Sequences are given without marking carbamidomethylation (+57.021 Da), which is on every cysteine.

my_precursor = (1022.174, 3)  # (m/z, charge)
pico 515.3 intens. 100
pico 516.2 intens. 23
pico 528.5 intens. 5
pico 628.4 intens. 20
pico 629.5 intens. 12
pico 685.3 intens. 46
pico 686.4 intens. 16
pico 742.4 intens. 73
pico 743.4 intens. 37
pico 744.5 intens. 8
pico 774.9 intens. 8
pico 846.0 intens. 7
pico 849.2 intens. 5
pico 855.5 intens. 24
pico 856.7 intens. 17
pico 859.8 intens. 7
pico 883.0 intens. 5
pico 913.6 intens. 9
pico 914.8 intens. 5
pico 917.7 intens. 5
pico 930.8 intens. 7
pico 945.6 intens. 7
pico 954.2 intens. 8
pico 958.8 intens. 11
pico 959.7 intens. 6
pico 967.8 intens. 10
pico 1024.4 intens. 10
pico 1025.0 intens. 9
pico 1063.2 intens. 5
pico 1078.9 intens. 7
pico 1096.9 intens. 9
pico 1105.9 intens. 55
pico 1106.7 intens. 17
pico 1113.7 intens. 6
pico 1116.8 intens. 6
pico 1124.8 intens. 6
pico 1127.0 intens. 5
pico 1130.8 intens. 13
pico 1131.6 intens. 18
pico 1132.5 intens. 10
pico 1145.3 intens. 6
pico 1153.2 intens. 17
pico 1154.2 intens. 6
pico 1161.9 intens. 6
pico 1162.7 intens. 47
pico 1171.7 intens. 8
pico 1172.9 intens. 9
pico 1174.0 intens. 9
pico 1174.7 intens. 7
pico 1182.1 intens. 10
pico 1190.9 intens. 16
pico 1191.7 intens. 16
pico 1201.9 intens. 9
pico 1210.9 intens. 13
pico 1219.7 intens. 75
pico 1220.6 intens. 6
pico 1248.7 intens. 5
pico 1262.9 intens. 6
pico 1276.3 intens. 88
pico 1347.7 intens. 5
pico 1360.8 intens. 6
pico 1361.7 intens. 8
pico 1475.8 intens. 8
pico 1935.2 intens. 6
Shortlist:
- STPFLATGES(+27.99)EVLDLESELYLGGLPEGGR, very low
- S(+27.99)TPFLATGESEVLDLESELYLGGLPEGGR, very low
- (+27.99)-STPFLATGESEVLDLESELYLGGLPEGGR, very low
The peaks do not settle the modification site.
Matched peaks for the first candidate:
- y5, 515.3
- y5 isotope, 516.2
- y6, 628.4
- y7, 685.3
- y7 isotope, 686.4
- y8, 742.4
- y8 isotope, 743.4
- y9, 855.5
- b18²⁺, 967.8
- b19²⁺, 1024.4
- b20²⁺, 1105.9
- y11-H2O, 1113.7
- y11, 1131.6
- y11 isotope, 1132.5
- b21-H2O²⁺, 1153.2
- y22²⁺, 1174.0
- b22²⁺, 1190.9
- y13, 1347.7
- b13, 1360.8
- b14, 1475.8

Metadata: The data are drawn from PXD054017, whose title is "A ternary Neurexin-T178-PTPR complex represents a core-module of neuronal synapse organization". The study covers Mus musculus and Rattus norvegicus. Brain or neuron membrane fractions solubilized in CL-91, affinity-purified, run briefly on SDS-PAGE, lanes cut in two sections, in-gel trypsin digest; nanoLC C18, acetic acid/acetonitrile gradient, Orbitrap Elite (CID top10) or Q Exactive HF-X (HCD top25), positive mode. Proteins were digested with trypsin. The experiment used CID for fragmentation. Expect fragment mass errors of up to 0.5 m/z.